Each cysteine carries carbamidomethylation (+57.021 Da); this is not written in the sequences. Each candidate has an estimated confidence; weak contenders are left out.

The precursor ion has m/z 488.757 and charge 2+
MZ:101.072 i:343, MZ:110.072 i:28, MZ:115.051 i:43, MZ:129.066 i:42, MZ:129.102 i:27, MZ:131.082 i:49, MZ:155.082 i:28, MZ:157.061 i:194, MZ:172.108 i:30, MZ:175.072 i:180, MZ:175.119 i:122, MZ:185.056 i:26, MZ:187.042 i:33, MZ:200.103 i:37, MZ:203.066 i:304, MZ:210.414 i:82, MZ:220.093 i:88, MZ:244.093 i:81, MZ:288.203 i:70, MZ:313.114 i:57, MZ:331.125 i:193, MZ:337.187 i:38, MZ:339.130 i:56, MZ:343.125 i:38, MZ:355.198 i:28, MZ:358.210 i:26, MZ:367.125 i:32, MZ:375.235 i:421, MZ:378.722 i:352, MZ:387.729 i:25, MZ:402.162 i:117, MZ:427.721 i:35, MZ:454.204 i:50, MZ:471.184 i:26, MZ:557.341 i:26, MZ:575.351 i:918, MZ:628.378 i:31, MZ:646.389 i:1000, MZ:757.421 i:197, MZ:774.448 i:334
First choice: SDQASISLR [confident, 99%]
Modifications: none
Theoretical neutral mass: 975.4985 Da
Intensity explained: 85%
Backbone bonds with an ion: 6 of 8
Protein: Zinc finger protein 324B (ZNF324B, Q6AW86)
Organism: Homo sapiens
Annotation: y6 = 646.39, y5 = 575.35, y3 = 375.24, y7-H2O^2 = 378.72, immonium Q = 101.07, y7 = 774.45, b2 = 203.07, y7-NH3 = 757.42, b3 = 331.13, a2 = 175.07, y1 = 175.12, b4 = 402.16, internal DQ = 244.09, y2 = 288.20, b3-H2O = 313.11, internal QA = 200.10, y6-H2O = 628.38, internal QA-CO = 172.11, y5-H2O = 557.34, b2-H2O = 185.06, y3-NH3 = 358.21, b5-H2O = 471.18, y7^2 = 387.73

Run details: The sample material stems from Homo sapiens. The sample: strain: U2OS; material: cells; method: Q Exactive HF; fraction: F1. The sample was digested using trypsin. Spectra were acquired by HCD fragmentation.